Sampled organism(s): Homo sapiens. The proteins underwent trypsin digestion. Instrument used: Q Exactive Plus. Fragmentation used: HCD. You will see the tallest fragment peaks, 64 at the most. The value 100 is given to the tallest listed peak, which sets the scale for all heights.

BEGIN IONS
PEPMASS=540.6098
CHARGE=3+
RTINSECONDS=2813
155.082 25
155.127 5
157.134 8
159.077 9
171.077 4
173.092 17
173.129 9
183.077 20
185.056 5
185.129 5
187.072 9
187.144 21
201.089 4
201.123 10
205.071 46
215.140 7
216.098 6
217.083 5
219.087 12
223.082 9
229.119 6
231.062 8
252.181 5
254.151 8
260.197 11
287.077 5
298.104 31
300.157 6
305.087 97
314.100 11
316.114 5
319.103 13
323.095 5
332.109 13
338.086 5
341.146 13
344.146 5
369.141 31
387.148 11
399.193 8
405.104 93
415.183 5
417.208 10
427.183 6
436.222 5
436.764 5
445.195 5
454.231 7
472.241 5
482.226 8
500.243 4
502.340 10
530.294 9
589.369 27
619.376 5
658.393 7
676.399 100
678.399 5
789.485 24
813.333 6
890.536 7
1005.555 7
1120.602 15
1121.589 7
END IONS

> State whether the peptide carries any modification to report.
Yes, the following: a diglycine remnant of ubiquitin on K12.

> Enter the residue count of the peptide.
Its length is 14 residues.

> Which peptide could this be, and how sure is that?
* EADAIDDTLSSK[GG]LK (99%)

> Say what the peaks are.
a2+ 173.092, b2-H2O+ 183.077, b2+ 201.089, y2+ 260.197, b3-H2O+ 298.104, internal DAI 300.157, internal DDT-H2O 314.100, b3+ 316.114, internal DDT 332.109, internal IDD 344.146, b4-H2O+ 369.141, b4+ 387.148, internal DAID 415.183, internal SSK[GG] 417.208, y7-H2O++ 436.764, internal IDDT 445.195, a5+ 472.241, b5-H2O+ 482.226, b5+ 500.243, y3+ 502.340, internal LSSK[GG] 530.294, y4+ 589.369, y5-H2O+ 658.393, y5+ 676.399, y6+ 789.485, b8-H2O+ 813.333, y7+ 890.536, y8+ 1005.555, y9+ 1120.602

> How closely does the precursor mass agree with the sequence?
The computed m/z is 540.6089; the error is therefore +1.6 ppm.

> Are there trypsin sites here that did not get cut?
No missed cleavages.